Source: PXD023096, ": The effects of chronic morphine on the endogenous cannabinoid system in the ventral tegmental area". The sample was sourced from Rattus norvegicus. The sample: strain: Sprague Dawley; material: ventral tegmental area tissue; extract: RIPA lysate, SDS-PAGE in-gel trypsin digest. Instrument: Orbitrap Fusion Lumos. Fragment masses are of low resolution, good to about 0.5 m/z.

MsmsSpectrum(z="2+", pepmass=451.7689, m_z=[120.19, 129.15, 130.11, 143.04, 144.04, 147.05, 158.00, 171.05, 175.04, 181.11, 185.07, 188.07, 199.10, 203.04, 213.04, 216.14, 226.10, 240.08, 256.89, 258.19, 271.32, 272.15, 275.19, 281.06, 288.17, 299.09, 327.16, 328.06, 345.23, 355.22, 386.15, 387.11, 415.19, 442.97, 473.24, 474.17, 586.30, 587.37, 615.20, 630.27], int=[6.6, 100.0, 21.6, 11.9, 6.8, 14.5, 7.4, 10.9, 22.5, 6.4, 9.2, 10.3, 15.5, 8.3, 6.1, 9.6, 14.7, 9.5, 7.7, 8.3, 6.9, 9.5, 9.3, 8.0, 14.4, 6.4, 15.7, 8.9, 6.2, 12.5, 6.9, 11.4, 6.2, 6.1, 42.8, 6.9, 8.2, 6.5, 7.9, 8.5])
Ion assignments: 147.05 [y_1]; 275.19 [y_2]; 171.05 [b_2]; 129.15 [y_1-H2O]; 586.30 [y_5-NH3]; 143.04 [a_2]; 272.15 [a_3]; 258.19 [y_2-NH3 or b_5++]; 442.97 [prec-H2O++]
Sequences that fit:
* [+42.0106]-AGEKSIKK 70%
* AGEKSIK[+42.0106]K 15%
* NTTIPTKK 5%
* AGEK[+42.0106]SIKK 5%
Protein's organism: Rattus norvegicus
Observed mass: 901.523 Da